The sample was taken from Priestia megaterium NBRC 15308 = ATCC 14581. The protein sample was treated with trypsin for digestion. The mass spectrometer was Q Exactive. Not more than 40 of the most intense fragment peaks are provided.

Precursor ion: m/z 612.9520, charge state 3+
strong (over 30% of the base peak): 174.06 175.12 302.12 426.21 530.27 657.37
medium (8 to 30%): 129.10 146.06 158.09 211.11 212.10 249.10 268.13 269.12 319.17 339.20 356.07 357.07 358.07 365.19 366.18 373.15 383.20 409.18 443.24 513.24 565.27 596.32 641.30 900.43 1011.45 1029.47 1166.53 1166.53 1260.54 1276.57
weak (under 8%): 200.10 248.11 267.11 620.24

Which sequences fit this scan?
[Acetyl]-MQAAVQHENQQPNGSR (prob. 99%)

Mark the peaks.
a1 (146.06), y1-NH3 (158.09), b1 (174.06), y1 (175.12), internal QA (200.10), internal PN (212.10), internal HE-H2O (249.10), internal HE (267.11), internal PNG (269.12), b2 (302.12), y3 (319.17), internal VQH (365.19), b3 (373.15), y5-NH3 (513.24), y5 (530.27), y6-NH3 (641.30), y8 (900.43), y9-H2O (1011.45), y9 (1029.47), y10 (1166.53), y11-H2O (1276.57)

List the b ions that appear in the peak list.
b1, b2 and b3.

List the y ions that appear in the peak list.
y1, y3, y5, y8, y9 and y10.

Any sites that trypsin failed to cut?
No, none.

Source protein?
Amino acid/peptide transporter family protein (BG04_1366, A0A0B6AF88), residues 1 to 16.